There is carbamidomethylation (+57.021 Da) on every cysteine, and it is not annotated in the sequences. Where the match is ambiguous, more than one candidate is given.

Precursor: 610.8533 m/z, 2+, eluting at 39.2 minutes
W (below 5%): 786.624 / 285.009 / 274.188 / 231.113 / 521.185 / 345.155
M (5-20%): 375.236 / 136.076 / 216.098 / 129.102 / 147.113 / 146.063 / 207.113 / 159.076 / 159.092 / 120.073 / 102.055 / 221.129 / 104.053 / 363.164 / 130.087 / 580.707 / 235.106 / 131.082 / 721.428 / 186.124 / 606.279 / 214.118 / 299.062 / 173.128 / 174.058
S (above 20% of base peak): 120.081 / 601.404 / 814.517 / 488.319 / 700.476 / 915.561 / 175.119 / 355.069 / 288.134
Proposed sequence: ASFTNVIITVR
Confidence in the match: very high, 99%
Modifications: none | Molecular formula: C55H93N15O16 | Calculated mass: 1219.6925 Da | Precursor error: -0.3 ppm | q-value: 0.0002 | From protein: Alpha-2-macroglobulin isoform X1 (LOC106612540, A0ABM3FAX4) | Species: Salmo salar
Ion assignments: 120.081 immonium F, 131.082 a2, 159.076 b2, 175.119 y1, 186.124 internal NV-CO, 207.113 internal SF-CO, 214.118 internal NV, 216.098 internal TN, 235.106 internal SF, 274.188 y2, 288.134 b3-H2O, 345.155 internal FTN-H2O, 363.164 internal FTN, 375.236 y3, 488.319 y4, 601.404 y5, 700.476 y6, 814.517 y7, 915.561 y8

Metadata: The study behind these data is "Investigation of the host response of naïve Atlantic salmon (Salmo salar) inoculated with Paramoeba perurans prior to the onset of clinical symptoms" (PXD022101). Organism(s): Salmo salar. Recorded for this sample: material: blood serum. Proteins were cut into peptides with trypsin. MS2 spectra: HCD, acquired on Q Exactive.